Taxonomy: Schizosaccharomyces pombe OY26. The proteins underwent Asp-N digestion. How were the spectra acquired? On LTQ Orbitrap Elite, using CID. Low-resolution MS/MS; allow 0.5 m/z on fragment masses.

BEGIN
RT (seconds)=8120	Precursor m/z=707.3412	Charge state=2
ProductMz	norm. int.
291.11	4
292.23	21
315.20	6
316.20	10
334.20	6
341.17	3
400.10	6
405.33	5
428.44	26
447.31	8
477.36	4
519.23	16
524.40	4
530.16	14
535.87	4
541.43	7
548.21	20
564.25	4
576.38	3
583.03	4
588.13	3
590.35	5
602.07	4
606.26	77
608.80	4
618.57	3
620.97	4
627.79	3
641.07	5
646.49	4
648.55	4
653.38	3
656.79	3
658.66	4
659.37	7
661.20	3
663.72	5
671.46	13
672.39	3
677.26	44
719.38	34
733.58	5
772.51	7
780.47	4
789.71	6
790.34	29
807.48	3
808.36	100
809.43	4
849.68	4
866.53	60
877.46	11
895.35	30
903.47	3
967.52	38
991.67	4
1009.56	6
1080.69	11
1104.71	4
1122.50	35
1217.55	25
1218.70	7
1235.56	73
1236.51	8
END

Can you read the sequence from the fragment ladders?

The neutral mass of the precursor (m/z 707.3412, 2+) is 1412.668 Da.

y ladder (C-terminus first), start = water + proton (19.018):
y2 292.23: +273.21 = maybe C(+57.02) + L/I, or S + W; order not shown
y3 405.33: +113.10 = L/I
y4 519.23: +113.90 = N
y5 606.26: +87.03 = S
y6 719.38: +113.12 = L/I
y7 866.53: +147.15 = F
y8 967.52: +100.99 = T
y9 1080.69: +113.17 = L/I
Remaining mass between the last y ion and MH+: 332.99 = maybe F + W, or M(+15.99) + W; order not shown

In the b series, reading runs from the N-terminus and begins at a proton (1.007):
b 334.20: +333.19 = maybe F + W, or M(+15.99) + W; order not shown
b 447.31: +113.11 = L/I
b 548.21: +100.90 = T
b 808.36: +260.15 = maybe E + M, or F + L/I, or L/I + M(+15.99), or P + Y; order not shown
b 895.35: +86.99 = S
b 1009.56: +114.21 = N
b 1122.50: +112.94 = L/I
b 1235.56: +113.06 = L/I
Last b -> MH+ - H2O (whole peptide): 160.10 = C(+57.02)

Together the steps give [333.19]LTFLSNLLC[Carbamidomethyl], with each open stretch written as its mass. Mass does not tell L from I, so L stands for either.

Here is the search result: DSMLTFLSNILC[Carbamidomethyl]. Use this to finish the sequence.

Gap 333.19 -> DSM (333.099)
Whole peptide: calculated 1412.668 Da, measured 1412.668.

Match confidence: very strong, 99%
Identified fragments: 808.36 [b7] | 606.26 [y5] | 1235.56 [b11] | 866.53 [y7] | 677.26 [b6-H2O] | 967.52 [y8] | 1122.50 [b10] | 719.38 [y6] | 895.35 [b8] | 790.34 [b7-H2O] | 1217.55 [b11-H2O] | 292.23 [y2] | 548.21 [b5] | 519.23 [y4] | 530.16 [b5-H2O] | 877.46 [b8-H2O] | 1080.69 [y9] | 316.20 [b3-H2O] | 1236.51 [b11 M+1] | 447.31 [b4] | 1009.56 [b9] | 334.20 [b3] | 405.33 [y3] | 809.43 [b7 M+1]